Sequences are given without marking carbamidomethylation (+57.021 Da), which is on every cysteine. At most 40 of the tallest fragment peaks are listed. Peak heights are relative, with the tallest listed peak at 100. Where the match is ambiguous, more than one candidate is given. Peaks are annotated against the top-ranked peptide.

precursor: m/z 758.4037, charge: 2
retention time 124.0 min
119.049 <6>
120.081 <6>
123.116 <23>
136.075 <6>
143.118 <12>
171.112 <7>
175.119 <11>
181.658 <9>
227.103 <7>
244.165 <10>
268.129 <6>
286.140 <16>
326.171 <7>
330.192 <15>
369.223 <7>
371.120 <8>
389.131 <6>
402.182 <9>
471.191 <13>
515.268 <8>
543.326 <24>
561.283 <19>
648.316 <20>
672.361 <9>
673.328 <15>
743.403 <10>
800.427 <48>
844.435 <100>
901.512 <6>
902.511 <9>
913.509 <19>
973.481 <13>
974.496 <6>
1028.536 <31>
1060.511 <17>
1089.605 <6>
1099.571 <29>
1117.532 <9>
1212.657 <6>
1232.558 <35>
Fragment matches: b9+ 844.435 | y8+ 800.427 | y10+ 1028.536 | y11+ 1099.571 | y5+ 543.326 | y9+ 913.509 | b3-H2O+ 286.140 | b10+ 973.481 | internal-LG-CO 143.118 | y1+ 175.119 | y7+ 743.403 | y6+ 672.361 | internal-LG 171.112 | internal-EP 227.103 | y12+ 1212.657
Suggested sequence: TTTLADLGAEPSAIR
P(correct): 0.99
Elemental formula: C64H110N18O24; Calculated mass: 1514.7940 Da; Intensity explained: 55%; Backbone bonds with an ion: 9 of 14; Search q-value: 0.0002; Protein match: Putative S-adenosyl-L-methionine-dependent methyltransferase Rv1729c (Rv1729c, P9WFH9); Location: 139-153

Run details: The sample comes from Mycobacterium tuberculosis H37Rv. Enzyme used for proteolysis: trypsin. MS used: Orbitrap Eclipse.